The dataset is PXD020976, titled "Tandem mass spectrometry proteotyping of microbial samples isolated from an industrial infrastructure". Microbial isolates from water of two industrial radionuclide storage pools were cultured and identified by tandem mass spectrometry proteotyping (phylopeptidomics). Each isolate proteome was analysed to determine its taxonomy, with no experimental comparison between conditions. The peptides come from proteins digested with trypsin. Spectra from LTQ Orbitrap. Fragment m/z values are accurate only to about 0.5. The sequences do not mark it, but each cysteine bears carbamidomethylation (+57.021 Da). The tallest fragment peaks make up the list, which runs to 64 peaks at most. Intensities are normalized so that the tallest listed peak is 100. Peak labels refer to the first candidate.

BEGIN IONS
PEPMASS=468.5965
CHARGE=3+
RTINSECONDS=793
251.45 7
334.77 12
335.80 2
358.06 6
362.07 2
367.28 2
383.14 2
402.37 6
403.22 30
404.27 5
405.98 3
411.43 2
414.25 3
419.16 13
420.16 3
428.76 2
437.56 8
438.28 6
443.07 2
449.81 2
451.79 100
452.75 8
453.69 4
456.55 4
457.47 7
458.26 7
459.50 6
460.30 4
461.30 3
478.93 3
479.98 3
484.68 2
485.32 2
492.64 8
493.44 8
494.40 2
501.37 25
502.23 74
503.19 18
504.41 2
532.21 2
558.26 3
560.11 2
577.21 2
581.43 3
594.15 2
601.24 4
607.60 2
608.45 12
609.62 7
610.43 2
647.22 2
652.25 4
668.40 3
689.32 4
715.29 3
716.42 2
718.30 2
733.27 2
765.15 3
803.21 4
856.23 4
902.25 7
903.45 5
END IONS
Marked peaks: 451.79 [b8++], 502.23 [y4+], 403.22 [y3+], 501.37 [b9++], 503.19 [y4+ isotope], 492.64 [b9-H2O++ or b9-NH3++], 404.27 [y3+ isotope], 601.24 [y5+], 689.32 [b6+], 715.29 [y6+], 716.42 [y6+ isotope]
Rank 1: LHPLVENVVNNR
Confidence: 99%
Also possible: none
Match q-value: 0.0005 | Precursor neutral mass: 1402.768 Da